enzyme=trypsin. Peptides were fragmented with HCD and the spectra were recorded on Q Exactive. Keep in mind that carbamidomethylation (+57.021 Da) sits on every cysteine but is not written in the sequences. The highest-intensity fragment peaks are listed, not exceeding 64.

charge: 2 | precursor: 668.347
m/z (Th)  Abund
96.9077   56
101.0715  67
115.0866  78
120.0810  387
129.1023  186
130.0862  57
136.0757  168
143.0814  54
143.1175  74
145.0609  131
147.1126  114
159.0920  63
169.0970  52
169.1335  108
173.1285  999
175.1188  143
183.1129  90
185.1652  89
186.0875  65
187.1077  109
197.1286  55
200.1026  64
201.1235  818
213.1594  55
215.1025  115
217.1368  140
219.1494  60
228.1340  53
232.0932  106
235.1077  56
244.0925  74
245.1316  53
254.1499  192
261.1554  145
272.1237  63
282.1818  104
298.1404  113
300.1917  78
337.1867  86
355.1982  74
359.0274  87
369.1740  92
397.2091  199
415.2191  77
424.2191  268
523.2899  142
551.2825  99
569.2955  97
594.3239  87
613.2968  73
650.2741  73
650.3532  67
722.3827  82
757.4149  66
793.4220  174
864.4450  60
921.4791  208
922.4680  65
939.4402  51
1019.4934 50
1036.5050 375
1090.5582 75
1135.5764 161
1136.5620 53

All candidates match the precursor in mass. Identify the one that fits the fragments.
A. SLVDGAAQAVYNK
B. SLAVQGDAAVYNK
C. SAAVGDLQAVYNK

A, SLVDGAAQAVYNK. Totals of matched b and y ions: 14 for A, 7 for B and 6 for C.

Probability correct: 0.99
Fragment matches: {"173.1285": "a2", "201.1235": "b2", "1036.5050": "y10", "424.2191": "y3", "921.4791": "y9", "397.2091": "y7²⁺", "129.1023": "y1-H2O", "793.4220": "y7", "136.0757": "Imm-Y", "1135.5764": "y11", "261.1554": "y2", "523.2899": "y4", "215.1025": "int(VD)", "147.1126": "y1", "187.1077": "int(VD-CO)", "282.1818": "b3-H2O", "183.1129": "b2-H2O", "185.1652": "int(LV-CO)", "594.3239": "y5", "722.3827": "y6", "115.0866": "int(AA-CO)", "300.1917": "b3", "415.2191": "b4", "244.0925": "int(DGA)", "101.0715": "Imm-Q", "200.1026": "int(AQ)", "272.1237": "int(VDG)", "130.0862": "y1-NH3", "213.1594": "int(LV)", "143.0814": "int(AA)"}